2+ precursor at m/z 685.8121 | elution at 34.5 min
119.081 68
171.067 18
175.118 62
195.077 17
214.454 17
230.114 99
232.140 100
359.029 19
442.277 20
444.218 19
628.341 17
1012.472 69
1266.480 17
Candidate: TQEPGDDLAPDGR (prob. 99%)
Mods: none; Molecular formula: C55H87N17O24; Calculated monoisotopic mass: 1369.6110 Da; Error: -1.0 ppm; Bonds covered: 6 of 12; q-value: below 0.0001; Measured neutral mass: 1369.610 Da; Stretches of unproven order: T1-Q2, P4-D7, L8-A9, P10-D11
Annotation:
119.081 68 ?
171.067 18 ?
175.118 62 y1
195.077 17 ?
214.454 17 ?
230.114 99 b2
232.140 100 y2
359.029 19 ?
442.277 20 ?
444.218 19 y4
628.341 17 y6
1012.472 69 y10
1266.480 17 ?

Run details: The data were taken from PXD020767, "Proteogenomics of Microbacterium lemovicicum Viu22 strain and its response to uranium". Source organism: Microbacterium sp. LEw-1055. Sample conditions: strain: Viu22. The digesting enzyme was trypsin. Analysis was carried out on Q Exactive HF.